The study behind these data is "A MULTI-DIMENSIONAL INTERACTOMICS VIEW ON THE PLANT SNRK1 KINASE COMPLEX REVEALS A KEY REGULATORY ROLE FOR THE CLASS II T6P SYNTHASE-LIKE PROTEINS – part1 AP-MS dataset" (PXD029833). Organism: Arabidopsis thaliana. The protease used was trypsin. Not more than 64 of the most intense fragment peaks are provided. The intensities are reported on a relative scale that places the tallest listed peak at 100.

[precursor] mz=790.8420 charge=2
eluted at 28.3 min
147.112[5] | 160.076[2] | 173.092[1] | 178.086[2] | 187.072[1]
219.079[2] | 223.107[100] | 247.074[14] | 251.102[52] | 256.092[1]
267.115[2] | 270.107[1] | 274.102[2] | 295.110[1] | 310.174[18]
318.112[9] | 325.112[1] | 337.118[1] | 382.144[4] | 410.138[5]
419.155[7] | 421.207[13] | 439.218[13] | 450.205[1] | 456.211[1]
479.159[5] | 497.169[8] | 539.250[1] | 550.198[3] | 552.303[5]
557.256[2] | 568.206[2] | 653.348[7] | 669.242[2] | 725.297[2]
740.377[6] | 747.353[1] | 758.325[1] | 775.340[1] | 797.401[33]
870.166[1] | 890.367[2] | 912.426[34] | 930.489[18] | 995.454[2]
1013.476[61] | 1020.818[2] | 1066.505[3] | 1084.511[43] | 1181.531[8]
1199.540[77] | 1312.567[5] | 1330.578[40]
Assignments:
* 147.112 = y1 +K
* 310.174 = y2 +Y
* 439.218 = y3 +E
* 552.303 = y4 +I
* 653.348 = y5 +T
* 740.377 = y6 +S
* 797.401 = y7 +G
* 912.426 = y8 +D
* 1013.476 = y9 +T
* 1084.511 = y10 +A
* 1199.540 = y11 +D
* 1330.578 = y12 +M
* 251.102 = b2 +SY
* 382.144 = b3 +M
* 497.169 = b4 +D
* 568.206 = b5 +A
* 421.207 = y3-H2O
* 1066.505 = y10-H2O
* 1181.531 = y11-H2O
* 1312.567 = y12-H2O
* 479.159 = b4-H2O
* 550.198 = b5-H2O
* 223.107 = a2
* 173.092 = int. AT
* 187.072 = int. DA
* 219.079 = int. MD-CO
* 247.074 = int. MD
* 256.092 = int. TDG-H2O
* 267.115 = int. YM-CO
* 274.102 = int. TDG
* 295.110 = int. YM
* 318.112 = int. MDA
* 410.138 = int. YMD
* 419.155 = int. MDAT
Matches:
* SYMDATDGSTIEYK, probability 0.99
Mods: none; Formula: C67H101N15O27S; Precursor mass error: -1.1 ppm; Explained intensity: 93%; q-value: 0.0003